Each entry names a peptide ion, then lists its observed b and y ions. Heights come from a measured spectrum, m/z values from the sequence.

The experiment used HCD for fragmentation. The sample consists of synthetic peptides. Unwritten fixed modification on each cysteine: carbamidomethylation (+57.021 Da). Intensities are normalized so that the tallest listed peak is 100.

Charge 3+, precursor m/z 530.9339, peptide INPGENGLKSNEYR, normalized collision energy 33
175.119 5 y1
228.134 14 b2
338.182 14 y2
398.701 2 y6++
467.225 2 y3
483.754 3 y8++
540.775 7 y9++
581.268 3 y4
605.297 4 y10++
625.294 2 b6
633.807 21 y11++
668.300 15 y5
682.334 100 y12++
739.355 7 y13++
796.395 10 y6
909.479 2 y7
923.495 1 b9
966.500 4 y8
1080.543 4 y9
1209.586 1 y10
1266.607 2 y11

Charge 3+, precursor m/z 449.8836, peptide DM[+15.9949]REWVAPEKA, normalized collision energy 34
210.089 1 b3++
218.150 71 y2
222.626 27 y4++
258.145 11 y5++
263.070 3 b2
274.610 3 b4++
347.193 15 y3
367.650 19 b5++
417.184 2 b6++
419.171 5 b3
444.245 100 y4
515.282 54 y5
548.213 31 b4
614.351 7 y6
734.293 57 b5
833.361 16 b6
904.398 2 b7

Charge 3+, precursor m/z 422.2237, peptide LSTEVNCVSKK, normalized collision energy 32
147.113 25 y1
201.123 42 b2
275.208 16 y2
302.171 1 b3
311.173 4 y5++
362.240 55 y3
368.195 10 y6++
417.729 19 y7++
431.214 4 b4
461.308 24 y4
482.250 18 y8++
530.282 2 b5
532.774 26 y9++
576.290 32 y10++
621.339 35 y5
735.382 100 y6
834.450 90 y7
963.493 43 y8

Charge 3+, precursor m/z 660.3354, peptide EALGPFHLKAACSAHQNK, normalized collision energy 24
147.113 18 y1
201.087 50 b2
261.156 7 y2
314.171 13 b3
371.193 7 b4
389.214 9 y3
526.273 10 y4
557.775 10 y10++
568.317 8 b11++
614.317 15 y11++
615.314 15 b6
648.332 18 b12++
682.846 8 y12++
684.342 16 y6
752.373 8 b7
795.896 11 b15++
804.907 51 y14++
833.418 100 y15++
844.373 14 y7
859.925 9 b16++
889.960 48 y16++
915.410 8 y8
916.947 9 b17++
925.478 7 y17++
986.447 9 y9